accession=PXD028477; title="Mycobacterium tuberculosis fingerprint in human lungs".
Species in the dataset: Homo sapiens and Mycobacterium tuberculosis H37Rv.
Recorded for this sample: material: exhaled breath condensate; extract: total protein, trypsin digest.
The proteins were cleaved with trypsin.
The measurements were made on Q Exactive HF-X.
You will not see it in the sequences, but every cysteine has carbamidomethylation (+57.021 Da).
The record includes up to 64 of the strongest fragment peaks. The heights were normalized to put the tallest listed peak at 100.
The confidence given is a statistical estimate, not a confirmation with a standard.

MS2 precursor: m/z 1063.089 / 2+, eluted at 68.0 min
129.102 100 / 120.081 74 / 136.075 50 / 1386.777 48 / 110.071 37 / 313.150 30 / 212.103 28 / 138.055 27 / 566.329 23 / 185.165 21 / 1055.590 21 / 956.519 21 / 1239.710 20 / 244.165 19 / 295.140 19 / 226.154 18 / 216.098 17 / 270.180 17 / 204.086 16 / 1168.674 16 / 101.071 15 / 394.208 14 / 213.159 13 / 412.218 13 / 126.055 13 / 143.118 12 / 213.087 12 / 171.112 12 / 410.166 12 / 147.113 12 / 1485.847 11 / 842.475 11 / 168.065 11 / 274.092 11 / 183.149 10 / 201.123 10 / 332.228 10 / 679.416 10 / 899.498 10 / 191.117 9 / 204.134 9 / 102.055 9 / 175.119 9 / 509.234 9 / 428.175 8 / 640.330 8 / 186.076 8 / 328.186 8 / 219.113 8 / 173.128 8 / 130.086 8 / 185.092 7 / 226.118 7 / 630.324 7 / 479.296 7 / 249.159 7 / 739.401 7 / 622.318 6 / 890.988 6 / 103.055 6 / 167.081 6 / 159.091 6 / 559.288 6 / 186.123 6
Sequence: VLDPNTVFALVNYISFKGK [firm]
Mods: none
Calculated mass: 2124.1619 Da
Matched intensity: 70%
Backbone bonds with an ion: 15 of 18
Protein match: Alpha-1-antiproteinase (SERPINA1, P34955)
Protein positions: 197-215
Taxon: Bos taurus
Assignments: 147.113 [y(1)] | 204.134 [y(2)] | 332.228 [y(3)] | 479.296 [y(4)] | 566.329 [y(5)] | 679.416 [y(6)] | 842.475 [y(7)] | 956.519 [y(8)] | 1055.590 [y(9)] | 1168.674 [y(10)] | 1239.710 [y(11)] | 1386.777 [y(12)] | 1485.847 [y(13)] | 899.498 [y(16)++] | 213.159 [b(2)] | 328.186 [b(3)] | 640.330 [b(6)] | 739.401 [b(7)] | 129.102 [y(1)-H2O] | 130.086 [y(1)-NH3] | 186.123 [y(2)-H2O] | 890.988 [y(16)-NH3++] | 622.318 [b(6)-H2O] | 185.165 [a(2)] | 173.128 [internal TV-CO] | 185.092 [internal DP-CO] | 191.117 [internal FA-CO] | 201.123 [internal TV] | 212.103 [internal PN] | 213.087 [internal DP] | 216.098 [internal NT] | 219.113 [internal FA] | 295.140 [internal PNT-H2O] | 313.150 [internal PNT] | 412.218 [internal PNTV] | 428.175 [internal DPNT] | 559.288 [internal PNTVF] | 630.324 [internal PNTVFA] | 120.081 [imm F] | 136.075 [imm Y]